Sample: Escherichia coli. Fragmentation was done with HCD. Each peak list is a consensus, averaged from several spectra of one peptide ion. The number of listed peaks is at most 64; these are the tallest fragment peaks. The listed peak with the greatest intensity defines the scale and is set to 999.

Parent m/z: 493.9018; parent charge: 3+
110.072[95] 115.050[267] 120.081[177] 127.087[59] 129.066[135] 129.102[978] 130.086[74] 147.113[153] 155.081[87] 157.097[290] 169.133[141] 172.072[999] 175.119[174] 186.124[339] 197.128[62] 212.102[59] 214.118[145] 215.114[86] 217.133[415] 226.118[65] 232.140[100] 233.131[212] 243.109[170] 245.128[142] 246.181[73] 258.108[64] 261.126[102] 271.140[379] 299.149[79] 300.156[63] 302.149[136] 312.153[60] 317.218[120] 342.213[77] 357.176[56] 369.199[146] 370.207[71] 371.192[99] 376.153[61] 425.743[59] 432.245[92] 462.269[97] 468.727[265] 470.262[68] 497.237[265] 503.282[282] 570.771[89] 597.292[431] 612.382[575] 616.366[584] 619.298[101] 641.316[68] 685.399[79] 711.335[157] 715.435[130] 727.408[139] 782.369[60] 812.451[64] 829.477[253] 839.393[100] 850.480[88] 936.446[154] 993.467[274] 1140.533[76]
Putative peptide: (+43.01)-AGAPFGPGANPMHGR - secure
Molecular formula: C63H94N22O18S | Theoretical neutral mass: 1478.6837 Da | Share of listed intensity explained: 40% | Backbone bonds with an ion: 13 of 14 | Residues whose order the peaks leave open: P11-M12
Annotation:
H immonium 110.072
b1 115.050
F immonium 120.081
b2 172.072
y1 175.119
internal GPG 212.102
a3 215.114
internal GAP 226.118
y2 232.140
b3 243.109
y5++ 299.149
internal PFG 302.149
y3 369.199
y3 M+1 370.207
y9++ 468.727
y10++ 497.237
y11++ 570.771
y5 597.292
y12++ 619.298
y6 711.335
y7 782.369
y8 839.393
y9 936.446
y10 993.467
y11 1140.533